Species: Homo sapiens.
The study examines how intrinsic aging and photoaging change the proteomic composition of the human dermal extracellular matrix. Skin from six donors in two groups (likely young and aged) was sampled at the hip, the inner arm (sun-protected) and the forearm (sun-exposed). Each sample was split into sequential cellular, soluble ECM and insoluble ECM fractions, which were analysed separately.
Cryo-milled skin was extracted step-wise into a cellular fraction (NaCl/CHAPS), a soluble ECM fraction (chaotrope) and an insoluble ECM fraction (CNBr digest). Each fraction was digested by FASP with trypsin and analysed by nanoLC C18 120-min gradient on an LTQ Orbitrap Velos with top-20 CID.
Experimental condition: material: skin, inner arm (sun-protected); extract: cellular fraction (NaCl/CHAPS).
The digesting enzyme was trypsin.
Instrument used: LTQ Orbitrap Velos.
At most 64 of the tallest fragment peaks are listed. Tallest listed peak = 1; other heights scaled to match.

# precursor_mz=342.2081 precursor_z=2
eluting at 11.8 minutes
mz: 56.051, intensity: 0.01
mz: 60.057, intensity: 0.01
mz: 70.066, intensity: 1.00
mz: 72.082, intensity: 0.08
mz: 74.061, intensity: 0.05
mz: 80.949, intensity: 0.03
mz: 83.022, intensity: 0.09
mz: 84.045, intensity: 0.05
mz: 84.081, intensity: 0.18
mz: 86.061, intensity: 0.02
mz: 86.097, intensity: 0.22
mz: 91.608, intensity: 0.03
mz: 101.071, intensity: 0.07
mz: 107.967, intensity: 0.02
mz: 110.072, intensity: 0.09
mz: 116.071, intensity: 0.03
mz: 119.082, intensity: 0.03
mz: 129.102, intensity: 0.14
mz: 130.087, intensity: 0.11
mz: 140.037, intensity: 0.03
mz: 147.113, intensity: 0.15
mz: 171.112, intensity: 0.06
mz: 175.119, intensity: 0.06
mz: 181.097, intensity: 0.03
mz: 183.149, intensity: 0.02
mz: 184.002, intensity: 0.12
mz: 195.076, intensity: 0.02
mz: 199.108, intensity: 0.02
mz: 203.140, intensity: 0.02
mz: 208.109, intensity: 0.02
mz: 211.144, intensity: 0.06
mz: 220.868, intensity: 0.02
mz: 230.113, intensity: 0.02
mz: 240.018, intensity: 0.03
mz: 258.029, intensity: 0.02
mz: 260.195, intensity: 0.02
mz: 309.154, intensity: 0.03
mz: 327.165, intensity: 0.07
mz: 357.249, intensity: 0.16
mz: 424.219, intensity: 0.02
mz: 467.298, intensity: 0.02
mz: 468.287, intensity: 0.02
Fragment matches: P immonium (70.066), K-NH3 immonium (84.081), L/I immonium (86.097), y1-H2O (129.102), y1-NH3 (130.087), y1 (147.113), int PI-CO (183.149), int PI (211.144), int SAA (230.113), y2 (260.195), b4-H2O (309.154), b4 (327.165), y3 (357.249), b5 (424.219)
Peptide candidates:
1. PSAAPIK, probability 0.50
2. AASPPLK, probability 0.05